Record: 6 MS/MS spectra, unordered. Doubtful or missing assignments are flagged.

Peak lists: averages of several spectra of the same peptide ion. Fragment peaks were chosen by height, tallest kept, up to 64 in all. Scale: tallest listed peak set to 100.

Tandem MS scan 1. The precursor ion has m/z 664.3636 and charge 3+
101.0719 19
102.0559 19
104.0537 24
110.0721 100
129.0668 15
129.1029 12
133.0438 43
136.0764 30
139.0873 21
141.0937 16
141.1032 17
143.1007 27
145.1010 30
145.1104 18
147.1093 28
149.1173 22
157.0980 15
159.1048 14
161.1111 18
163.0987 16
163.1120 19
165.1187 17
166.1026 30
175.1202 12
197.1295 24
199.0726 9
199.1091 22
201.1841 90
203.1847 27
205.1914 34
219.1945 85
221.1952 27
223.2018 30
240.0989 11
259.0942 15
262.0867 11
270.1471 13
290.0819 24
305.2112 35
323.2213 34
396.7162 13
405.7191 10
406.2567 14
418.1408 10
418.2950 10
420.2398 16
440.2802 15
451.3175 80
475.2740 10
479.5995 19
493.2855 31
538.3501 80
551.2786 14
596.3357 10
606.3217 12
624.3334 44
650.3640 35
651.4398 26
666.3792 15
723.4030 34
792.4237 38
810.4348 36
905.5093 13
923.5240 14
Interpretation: (itraq8)-TSMVSLC(cam)EQLSK(itraq8) (secure, 99%)
Backbone bonds with an ion: 9 of 11; Protein: Ribosomal protein uS12 methylthiotransferase RimO (rimO, P0AEI4); Location: 217-228; Taxon: Escherichia coli
Peak assignments:
101.0719 19 imm Q
102.0559 19 imm E
104.0537 24 imm M
110.0721 100 n/a
129.0668 15 n/a
129.1029 12 n/a
133.0438 43 imm C(cam)
136.0764 30 n/a
139.0873 21 n/a
141.0937 16 n/a
141.1032 17 n/a
143.1007 27 n/a
145.1010 30 n/a
145.1104 18 n/a
147.1093 28 n/a
149.1173 22 n/a
157.0980 15 n/a
159.1048 14 n/a
161.1111 18 n/a
163.0987 16 n/a
163.1120 19 n/a
165.1187 17 n/a
166.1026 30 n/a
175.1202 12 n/a
197.1295 24 n/a
199.0726 9 n/a
199.1091 22 n/a
201.1841 90 n/a
203.1847 27 n/a
205.1914 34 n/a
219.1945 85 n/a
221.1952 27 n/a
223.2018 30 n/a
240.0989 11 n/a
259.0942 15 n/a
262.0867 11 n/a
270.1471 13 n/a
290.0819 24 n/a
305.2112 35 tag ion
323.2213 34 n/a
396.7162 13 n/a
405.7191 10 n/a
406.2567 14 b1
418.1408 10 internal-C(cam)EQ
418.2950 10 n/a
420.2398 16 n/a
440.2802 15 n/a
451.3175 80 y1
475.2740 10 n/a
479.5995 19 n/a
493.2855 31 b2
538.3501 80 y2
551.2786 14 n/a
596.3357 10 a3
606.3217 12 b3-H2O
624.3334 44 b3
650.3640 35 n/a
651.4398 26 y3
666.3792 15 n/a
723.4030 34 b4
792.4237 38 b5-H2O
810.4348 36 b5
905.5093 13 b6-H2O
923.5240 14 b6

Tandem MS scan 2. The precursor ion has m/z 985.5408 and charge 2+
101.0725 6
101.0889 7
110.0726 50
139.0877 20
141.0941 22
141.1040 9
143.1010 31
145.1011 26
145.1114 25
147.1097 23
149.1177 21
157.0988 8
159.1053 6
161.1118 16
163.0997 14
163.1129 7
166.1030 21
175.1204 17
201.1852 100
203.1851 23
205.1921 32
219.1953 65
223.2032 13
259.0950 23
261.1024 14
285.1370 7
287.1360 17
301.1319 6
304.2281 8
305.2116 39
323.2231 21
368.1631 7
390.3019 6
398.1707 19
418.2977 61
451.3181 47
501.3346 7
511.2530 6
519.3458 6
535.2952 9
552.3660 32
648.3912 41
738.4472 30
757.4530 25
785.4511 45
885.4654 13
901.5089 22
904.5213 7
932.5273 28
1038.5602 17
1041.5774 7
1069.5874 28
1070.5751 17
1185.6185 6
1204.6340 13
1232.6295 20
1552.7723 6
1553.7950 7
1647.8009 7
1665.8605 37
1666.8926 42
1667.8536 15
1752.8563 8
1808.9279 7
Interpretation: (itraq8)-LTEHFHYWTK(itraq8) (secure, 99%)
Backbone bonds with an ion: 9 of 9; Protein: Formate dehydrogenase-O major subunit (fdoG, P32176); Location: 898-907; Taxon: Escherichia coli
Peak assignments:
101.0725 6 n/a
101.0889 7 n/a
110.0726 50 imm H
139.0877 20 n/a
141.0941 22 n/a
141.1040 9 n/a
143.1010 31 n/a
145.1011 26 n/a
145.1114 25 n/a
147.1097 23 n/a
149.1177 21 n/a
157.0988 8 n/a
159.1053 6 n/a
161.1118 16 n/a
163.0997 14 n/a
163.1129 7 n/a
166.1030 21 n/a
175.1204 17 n/a
201.1852 100 n/a
203.1851 23 n/a
205.1921 32 n/a
219.1953 65 n/a
223.2032 13 n/a
259.0950 23 n/a
261.1024 14 n/a
285.1370 7 n/a
287.1360 17 n/a
301.1319 6 n/a
304.2281 8 n/a
305.2116 39 tag ion
323.2231 21 n/a
368.1631 7 internal-TEH
390.3019 6 a1
398.1707 19 n/a
418.2977 61 b1
451.3181 47 y1
501.3346 7 b2-H2O
511.2530 6 n/a
519.3458 6 b2
535.2952 9 b6 2+
552.3660 32 y2
648.3912 41 b3
738.4472 30 y3
757.4530 25 a4
785.4511 45 b4
885.4654 13 n/a
901.5089 22 y4
904.5213 7 a5
932.5273 28 b5
1038.5602 17 y5
1041.5774 7 a6
1069.5874 28 b6
1070.5751 17 b6 M+1
1185.6185 6 y6
1204.6340 13 a7
1232.6295 20 b7
1552.7723 6 y9
1553.7950 7 y9 M+1
1647.8009 7 n/a
1665.8605 37 n/a
1666.8926 42 n/a
1667.8536 15 n/a
1752.8563 8 n/a
1808.9279 7 n/a

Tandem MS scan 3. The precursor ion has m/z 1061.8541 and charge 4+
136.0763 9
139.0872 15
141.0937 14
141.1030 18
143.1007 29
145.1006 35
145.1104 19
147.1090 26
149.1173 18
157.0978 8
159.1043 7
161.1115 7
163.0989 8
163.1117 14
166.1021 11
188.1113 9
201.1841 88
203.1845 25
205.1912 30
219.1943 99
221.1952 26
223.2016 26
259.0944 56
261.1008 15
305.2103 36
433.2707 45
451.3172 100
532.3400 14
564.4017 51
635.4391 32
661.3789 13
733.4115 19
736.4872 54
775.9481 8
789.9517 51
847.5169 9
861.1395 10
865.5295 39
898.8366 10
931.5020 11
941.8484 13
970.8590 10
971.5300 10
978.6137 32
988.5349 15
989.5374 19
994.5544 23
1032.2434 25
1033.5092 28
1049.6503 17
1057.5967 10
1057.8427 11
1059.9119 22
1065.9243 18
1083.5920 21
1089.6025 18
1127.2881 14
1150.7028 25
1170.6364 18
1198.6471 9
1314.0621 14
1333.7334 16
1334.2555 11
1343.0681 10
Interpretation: (itraq8)-QVEEAGDK(itraq8)LPADDK(itraq8)TAIESALTALETALK(itraq8) (secure, 99%)
Backbone bonds with an ion: 20 of 28; Protein: Chaperone protein DnaK (dnaK, P0A6Y8); Location: 549-577; Taxon: Escherichia coli
Peak assignments:
136.0763 9 n/a
139.0872 15 n/a
141.0937 14 n/a
141.1030 18 n/a
143.1007 29 n/a
145.1006 35 n/a
145.1104 19 n/a
147.1090 26 n/a
149.1173 18 n/a
157.0978 8 n/a
159.1043 7 n/a
161.1115 7 n/a
163.0989 8 n/a
163.1117 14 n/a
166.1021 11 n/a
188.1113 9 n/a
201.1841 88 n/a
203.1845 25 n/a
205.1912 30 n/a
219.1943 99 n/a
221.1952 26 n/a
223.2016 26 n/a
259.0944 56 internal-EE
261.1008 15 n/a
305.2103 36 tag ion
433.2707 45 b1
451.3172 100 y1
532.3400 14 b2
564.4017 51 y2
635.4391 32 y3
661.3789 13 b3
733.4115 19 b8 2+
736.4872 54 y4
775.9481 8 y12 2+
789.9517 51 b9 2+
847.5169 9 y5-H2O
861.1395 10 b16 3+
865.5295 39 y5
898.8366 10 b17 3+
931.5020 11 b12 2+
941.8484 13 b18 3+
970.8590 10 b19 3+
971.5300 10 n/a
978.6137 32 y6
988.5349 15 n/a
989.5374 19 n/a
994.5544 23 b20 3+
1032.2434 25 b21 3+
1033.5092 28 b7
1049.6503 17 y7
1057.5967 10 precursor-NH3 4+
1057.8427 11 precursor-NH3 4+ M+1
1059.9119 22 n/a
1065.9243 18 b22 3+
1083.5920 21 n/a
1089.6025 18 b23 3+
1127.2881 14 b24 3+
1150.7028 25 y8
1170.6364 18 n/a
1198.6471 9 n/a
1314.0621 14 n/a
1333.7334 16 y20 2+
1334.2555 11 y20 2+ M+1
1343.0681 10 n/a

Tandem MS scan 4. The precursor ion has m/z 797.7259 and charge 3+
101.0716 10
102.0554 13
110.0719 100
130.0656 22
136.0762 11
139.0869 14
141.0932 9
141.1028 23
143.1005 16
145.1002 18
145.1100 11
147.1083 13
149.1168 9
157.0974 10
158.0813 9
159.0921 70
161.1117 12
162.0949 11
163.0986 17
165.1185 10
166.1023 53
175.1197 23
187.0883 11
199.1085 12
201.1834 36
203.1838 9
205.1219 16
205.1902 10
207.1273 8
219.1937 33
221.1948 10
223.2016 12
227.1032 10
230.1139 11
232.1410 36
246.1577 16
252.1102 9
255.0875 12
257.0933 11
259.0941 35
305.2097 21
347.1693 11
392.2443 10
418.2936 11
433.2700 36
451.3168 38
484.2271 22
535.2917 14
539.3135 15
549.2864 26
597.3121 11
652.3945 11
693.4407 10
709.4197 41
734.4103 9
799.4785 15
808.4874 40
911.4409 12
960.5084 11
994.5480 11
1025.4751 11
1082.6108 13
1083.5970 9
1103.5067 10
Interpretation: (itraq8)-SFLGVWENENGEQIHDGR (secure, 99%)
Backbone bonds with an ion: 12 of 17; Protein: Anaerobic ribonucleoside-triphosphate reductase (nrdD, P28903); Location: 386-403; Taxon: Escherichia coli
Peak assignments:
101.0716 10 imm Q
102.0554 13 imm E
110.0719 100 imm H
130.0656 22 n/a
136.0762 11 n/a
139.0869 14 n/a
141.0932 9 n/a
141.1028 23 n/a
143.1005 16 n/a
145.1002 18 n/a
145.1100 11 n/a
147.1083 13 n/a
149.1168 9 n/a
157.0974 10 n/a
158.0813 9 n/a
159.0921 70 imm W
161.1117 12 n/a
162.0949 11 n/a
163.0986 17 n/a
165.1185 10 n/a
166.1023 53 n/a
175.1197 23 y1
187.0883 11 n/a
199.1085 12 n/a
201.1834 36 n/a
203.1838 9 n/a
205.1219 16 n/a
205.1902 10 n/a
207.1273 8 n/a
219.1937 33 n/a
221.1948 10 n/a
223.2016 12 n/a
227.1032 10 n/a
230.1139 11 n/a
232.1410 36 y2
246.1577 16 n/a
252.1102 9 n/a
255.0875 12 n/a
257.0933 11 n/a
259.0941 35 n/a
305.2097 21 tag ion
347.1693 11 y3
392.2443 10 b1
418.2936 11 n/a
433.2700 36 n/a
451.3168 38 n/a
484.2271 22 y4
535.2917 14 n/a
539.3135 15 b2
549.2864 26 n/a
597.3121 11 y5
652.3945 11 b3
693.4407 10 n/a
709.4197 41 b4
734.4103 9 n/a
799.4785 15 n/a
808.4874 40 b5
911.4409 12 y8
960.5084 11 n/a
994.5480 11 n/a
1025.4751 11 y9
1082.6108 13 n/a
1083.5970 9 n/a
1103.5067 10 n/a

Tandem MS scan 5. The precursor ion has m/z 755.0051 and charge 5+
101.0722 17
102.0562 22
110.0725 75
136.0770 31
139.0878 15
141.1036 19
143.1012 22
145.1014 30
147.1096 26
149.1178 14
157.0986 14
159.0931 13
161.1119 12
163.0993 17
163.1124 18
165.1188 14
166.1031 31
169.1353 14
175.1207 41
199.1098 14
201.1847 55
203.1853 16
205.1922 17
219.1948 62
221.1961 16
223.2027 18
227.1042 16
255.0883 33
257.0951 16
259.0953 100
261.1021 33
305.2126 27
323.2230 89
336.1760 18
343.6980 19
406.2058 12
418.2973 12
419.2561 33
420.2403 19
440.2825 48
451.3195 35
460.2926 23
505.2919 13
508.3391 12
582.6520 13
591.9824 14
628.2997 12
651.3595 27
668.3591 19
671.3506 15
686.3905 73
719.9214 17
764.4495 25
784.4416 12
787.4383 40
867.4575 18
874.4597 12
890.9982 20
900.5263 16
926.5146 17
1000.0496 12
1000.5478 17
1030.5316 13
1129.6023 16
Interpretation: (itraq8)-NVYGK(itraq8)NHDTGVSPVFAGGVEYAITPEIATR (uncertain, 60%)
Peak assignments:
101.0722 17 n/a
102.0562 22 imm E
110.0725 75 imm H
136.0770 31 imm Y
139.0878 15 n/a
141.1036 19 n/a
143.1012 22 n/a
145.1014 30 n/a
147.1096 26 n/a
149.1178 14 n/a
157.0986 14 n/a
159.0931 13 n/a
161.1119 12 n/a
163.0993 17 n/a
163.1124 18 n/a
165.1188 14 n/a
166.1031 31 n/a
169.1353 14 n/a
175.1207 41 y1
199.1098 14 n/a
201.1847 55 n/a
203.1853 16 n/a
205.1922 17 n/a
219.1948 62 n/a
221.1961 16 n/a
223.2027 18 n/a
227.1042 16 n/a
255.0883 33 n/a
257.0951 16 n/a
259.0953 100 n/a
261.1021 33 n/a
305.2126 27 tag ion
323.2230 89 n/a
336.1760 18 n/a
343.6980 19 y6 2+
406.2058 12 n/a
418.2973 12 n/a
419.2561 33 b1
420.2403 19 n/a
440.2825 48 n/a
451.3195 35 n/a
460.2926 23 y4
505.2919 13 n/a
508.3391 12 n/a
582.6520 13 n/a
591.9824 14 n/a
628.2997 12 n/a
651.3595 27 n/a
668.3591 19 n/a
671.3506 15 n/a
686.3905 73 y6
719.9214 17 n/a
764.4495 25 n/a
784.4416 12 n/a
787.4383 40 y7
867.4575 18 n/a
874.4597 12 n/a
890.9982 20 n/a
900.5263 16 y8
926.5146 17 n/a
1000.0496 12 n/a
1000.5478 17 n/a
1030.5316 13 n/a
1129.6023 16 n/a

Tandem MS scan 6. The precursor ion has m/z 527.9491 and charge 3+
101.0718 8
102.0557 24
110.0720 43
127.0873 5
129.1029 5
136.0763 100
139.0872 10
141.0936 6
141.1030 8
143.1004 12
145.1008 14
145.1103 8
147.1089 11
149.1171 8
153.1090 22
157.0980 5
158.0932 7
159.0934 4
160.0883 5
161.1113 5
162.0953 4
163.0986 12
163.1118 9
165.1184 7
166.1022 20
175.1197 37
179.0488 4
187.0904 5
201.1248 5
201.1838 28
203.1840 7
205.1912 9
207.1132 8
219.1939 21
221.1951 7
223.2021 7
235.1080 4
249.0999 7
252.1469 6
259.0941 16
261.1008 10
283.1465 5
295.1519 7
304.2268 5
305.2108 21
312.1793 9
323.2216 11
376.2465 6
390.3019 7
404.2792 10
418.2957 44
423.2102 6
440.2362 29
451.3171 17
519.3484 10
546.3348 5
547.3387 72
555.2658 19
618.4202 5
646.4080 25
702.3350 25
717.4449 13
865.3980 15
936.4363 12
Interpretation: (itraq8)-LEVAYFDQHR (secure, 99%)
Backbone bonds with an ion: 9 of 9; Protein: ATP-binding protein Uup (uup, P43672); Location: 382-391; Taxon: Escherichia coli
Peak assignments:
101.0718 8 imm Q
102.0557 24 imm E
110.0720 43 imm H
127.0873 5 n/a
129.1029 5 n/a
136.0763 100 imm Y
139.0872 10 n/a
141.0936 6 n/a
141.1030 8 n/a
143.1004 12 n/a
145.1008 14 n/a
145.1103 8 n/a
147.1089 11 n/a
149.1171 8 n/a
153.1090 22 n/a
157.0980 5 n/a
158.0932 7 y1-NH3
159.0934 4 n/a
160.0883 5 n/a
161.1113 5 n/a
162.0953 4 n/a
163.0986 12 n/a
163.1118 9 n/a
165.1184 7 n/a
166.1022 20 n/a
175.1197 37 y1
179.0488 4 n/a
187.0904 5 n/a
201.1248 5 n/a
201.1838 28 n/a
203.1840 7 n/a
205.1912 9 n/a
207.1132 8 internal-AY-CO
219.1939 21 n/a
221.1951 7 n/a
223.2021 7 n/a
235.1080 4 internal-AY
249.0999 7 n/a
252.1469 6 n/a
259.0941 16 n/a
261.1008 10 n/a
283.1465 5 n/a
295.1519 7 y2-NH3
304.2268 5 n/a
305.2108 21 tag ion
312.1793 9 y2
323.2216 11 n/a
376.2465 6 n/a
390.3019 7 a1
404.2792 10 n/a
418.2957 44 b1
423.2102 6 y3-NH3
440.2362 29 y3
451.3171 17 n/a
519.3484 10 a2
546.3348 5 n/a
547.3387 72 b2
555.2658 19 y4
618.4202 5 a3
646.4080 25 b3
702.3350 25 y5
717.4449 13 b4
865.3980 15 y6
936.4363 12 y7

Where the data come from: The sample originates from Escherichia coli. Tandem mass spectra were obtained by HCD.